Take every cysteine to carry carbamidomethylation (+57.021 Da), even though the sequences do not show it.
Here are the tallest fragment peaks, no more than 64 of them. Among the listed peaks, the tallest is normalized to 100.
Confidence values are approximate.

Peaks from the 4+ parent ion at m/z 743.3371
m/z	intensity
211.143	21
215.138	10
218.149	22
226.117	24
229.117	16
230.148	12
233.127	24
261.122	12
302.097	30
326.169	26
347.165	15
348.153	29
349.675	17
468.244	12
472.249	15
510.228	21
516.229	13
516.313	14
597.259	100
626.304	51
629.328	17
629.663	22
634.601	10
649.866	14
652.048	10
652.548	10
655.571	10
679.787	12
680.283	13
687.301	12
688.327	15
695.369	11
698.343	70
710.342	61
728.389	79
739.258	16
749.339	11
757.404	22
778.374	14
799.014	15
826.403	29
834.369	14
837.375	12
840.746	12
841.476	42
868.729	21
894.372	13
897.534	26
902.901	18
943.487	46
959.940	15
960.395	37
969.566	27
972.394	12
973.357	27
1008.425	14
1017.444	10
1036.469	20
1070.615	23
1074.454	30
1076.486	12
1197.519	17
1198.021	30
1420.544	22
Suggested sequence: unidentified
Neutral mass: 2969.319 Da

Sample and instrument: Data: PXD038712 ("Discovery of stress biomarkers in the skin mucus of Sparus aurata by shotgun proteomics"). Biological source: Sparus aurata. Recorded for this sample: material: skin mucus; treatment: hypoxia. Digest: trypsin. Spectrometer: Q Exactive.